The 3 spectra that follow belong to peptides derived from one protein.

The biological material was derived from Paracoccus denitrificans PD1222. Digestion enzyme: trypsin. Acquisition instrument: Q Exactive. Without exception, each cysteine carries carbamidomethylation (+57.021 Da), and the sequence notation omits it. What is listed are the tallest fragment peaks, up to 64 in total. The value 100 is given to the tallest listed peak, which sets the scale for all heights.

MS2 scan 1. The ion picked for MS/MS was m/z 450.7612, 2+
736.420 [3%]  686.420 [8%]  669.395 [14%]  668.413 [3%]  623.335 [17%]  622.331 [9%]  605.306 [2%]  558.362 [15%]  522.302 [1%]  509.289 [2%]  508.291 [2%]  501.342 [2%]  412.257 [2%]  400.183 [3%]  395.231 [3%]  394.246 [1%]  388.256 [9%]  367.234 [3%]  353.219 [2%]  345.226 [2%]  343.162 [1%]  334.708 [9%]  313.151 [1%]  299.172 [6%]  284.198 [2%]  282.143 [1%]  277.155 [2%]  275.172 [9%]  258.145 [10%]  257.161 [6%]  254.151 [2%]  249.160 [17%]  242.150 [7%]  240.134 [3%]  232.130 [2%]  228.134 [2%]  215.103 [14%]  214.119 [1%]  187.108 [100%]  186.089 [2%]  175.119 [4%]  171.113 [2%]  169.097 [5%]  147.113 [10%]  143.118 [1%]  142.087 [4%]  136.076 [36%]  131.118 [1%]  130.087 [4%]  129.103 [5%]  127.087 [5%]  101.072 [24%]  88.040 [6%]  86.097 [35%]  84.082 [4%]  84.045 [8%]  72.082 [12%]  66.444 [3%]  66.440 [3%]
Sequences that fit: {"DVQGILQK": 0.99}
Assigned peaks:
72.082	immonium V
84.045	immonium Q-NH3
84.082	immonium K-NH3
86.097	immonium L/I
88.040	a(1)
101.072	immonium Q
129.103	y(1)-H2O
130.087	y(1)-NH3
143.118	int GI-CO
147.113	y(1)
171.113	int GI
186.089	int QG
187.108	a(2)
215.103	b(2)
228.134	int VQ
242.150	int LQ
257.161	y(2)-H2O
258.145	y(2)-NH3
275.172	y(2)
284.198	int GIL
299.172	int QGI
343.162	b(3)
388.256	y(3)
400.183	b(4)
412.257	int QGIL
501.342	y(4)
558.362	y(5)
669.395	y(6)-NH3
686.420	y(6)

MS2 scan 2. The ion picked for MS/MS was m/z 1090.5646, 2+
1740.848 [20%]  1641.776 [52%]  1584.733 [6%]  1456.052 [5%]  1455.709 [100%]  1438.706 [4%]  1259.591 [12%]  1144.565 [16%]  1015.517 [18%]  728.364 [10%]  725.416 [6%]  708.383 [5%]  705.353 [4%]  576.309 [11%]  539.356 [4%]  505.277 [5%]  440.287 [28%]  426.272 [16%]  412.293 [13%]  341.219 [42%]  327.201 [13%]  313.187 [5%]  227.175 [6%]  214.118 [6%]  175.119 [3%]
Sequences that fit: {"ILNVVGEPVDEGGPVEATQTR": 0.99}
Assigned peaks:
175.119	y(1)
214.118	int NV
227.175	b(2)
313.187	int NVV
327.201	int LNV
341.219	b(3)
412.293	a(4)
426.272	int LNVV
440.287	b(4)
505.277	y(4)
539.356	b(5)
576.309	y(5)
705.353	y(6)
725.416	b(7)
728.364	y(14)^2
1015.517	y(10)
1144.565	y(11)
1259.591	y(12)
1455.709	y(14)
1641.776	y(16)
1740.848	y(17)

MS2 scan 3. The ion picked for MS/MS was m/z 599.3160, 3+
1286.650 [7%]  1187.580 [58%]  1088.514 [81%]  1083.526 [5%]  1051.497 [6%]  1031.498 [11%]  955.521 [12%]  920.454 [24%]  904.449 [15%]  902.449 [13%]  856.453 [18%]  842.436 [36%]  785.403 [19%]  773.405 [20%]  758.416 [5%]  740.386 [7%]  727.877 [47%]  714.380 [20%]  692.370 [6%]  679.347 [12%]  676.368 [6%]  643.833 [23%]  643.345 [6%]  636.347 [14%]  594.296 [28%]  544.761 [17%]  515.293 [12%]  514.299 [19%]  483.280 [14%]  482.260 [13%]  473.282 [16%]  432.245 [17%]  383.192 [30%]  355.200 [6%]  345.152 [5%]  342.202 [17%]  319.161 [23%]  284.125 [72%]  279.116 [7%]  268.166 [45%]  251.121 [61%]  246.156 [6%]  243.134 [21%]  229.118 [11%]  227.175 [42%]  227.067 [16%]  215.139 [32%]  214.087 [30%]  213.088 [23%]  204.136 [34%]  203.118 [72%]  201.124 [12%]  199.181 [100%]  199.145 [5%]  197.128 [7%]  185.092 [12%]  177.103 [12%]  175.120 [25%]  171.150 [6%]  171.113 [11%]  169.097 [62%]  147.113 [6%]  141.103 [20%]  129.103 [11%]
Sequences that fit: {"ILDPAVVGEEHYQVAR": 0.99}
Assigned peaks:
175.120	y(1)
199.181	a(2)
227.175	b(2)
246.156	y(2)
268.166	int PAV
284.125	int DPA
342.202	b(3)
383.192	int DPAV
473.282	y(4)
544.761	y(9)^2
594.296	y(10)^2
636.347	y(5)
643.833	y(11)^2
679.347	y(12)^2
727.877	y(13)^2
773.405	y(6)
902.449	y(7)
1031.498	y(8)
1088.514	y(9)
1187.580	y(10)
1286.650	y(11)

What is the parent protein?
ATP synthase subunit beta (atpD, A1B8P0).

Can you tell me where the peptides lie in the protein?
ILNVVGEPVDEGGPVEATQTR (89-109), ILDPAVVGEEHYQVAR (353-368), DVQGILQK (369-376).

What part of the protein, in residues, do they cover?
The covered part amounts to 45 of 474 residues (9%).